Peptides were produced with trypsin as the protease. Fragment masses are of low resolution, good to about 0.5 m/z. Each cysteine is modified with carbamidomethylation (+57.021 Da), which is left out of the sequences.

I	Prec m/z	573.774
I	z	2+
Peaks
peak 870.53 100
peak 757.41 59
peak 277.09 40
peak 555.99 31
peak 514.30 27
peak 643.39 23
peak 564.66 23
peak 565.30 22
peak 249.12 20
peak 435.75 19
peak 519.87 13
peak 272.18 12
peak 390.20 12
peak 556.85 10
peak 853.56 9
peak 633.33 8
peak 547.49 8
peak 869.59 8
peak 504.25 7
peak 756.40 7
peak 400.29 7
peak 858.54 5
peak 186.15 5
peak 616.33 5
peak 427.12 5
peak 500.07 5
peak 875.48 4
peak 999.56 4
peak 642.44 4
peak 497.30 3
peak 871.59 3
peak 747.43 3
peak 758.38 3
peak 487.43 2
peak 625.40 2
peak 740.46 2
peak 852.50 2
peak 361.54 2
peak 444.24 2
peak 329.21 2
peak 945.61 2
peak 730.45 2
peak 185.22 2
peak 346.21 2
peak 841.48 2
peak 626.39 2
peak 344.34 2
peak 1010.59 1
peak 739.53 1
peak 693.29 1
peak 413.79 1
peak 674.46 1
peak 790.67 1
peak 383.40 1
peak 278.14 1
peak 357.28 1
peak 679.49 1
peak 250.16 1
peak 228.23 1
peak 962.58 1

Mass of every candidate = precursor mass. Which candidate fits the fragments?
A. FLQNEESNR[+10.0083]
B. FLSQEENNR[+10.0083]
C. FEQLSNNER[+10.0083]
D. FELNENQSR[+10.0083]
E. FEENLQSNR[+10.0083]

FELNENQSR[+10.0083], choice D.

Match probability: 0.99
Peak annotations: a2 249.12; y2 272.18; b2 277.09; b3 390.20; y3 400.29; y7 2+ 435.75; y4-NH3 497.30; b4 504.25; y4 514.30; precursor-H2O 2+ 564.66; b5-NH3 616.33; y5-H2O 625.40; b5 633.33; y5 643.39; y6-NH3 740.46; b6 747.43; y6 757.41; y6 M+1 758.38; y7-H2O 852.50; b7-NH3 858.54; y7 870.53; y7 M+1 871.59; b7 875.48; y8 999.56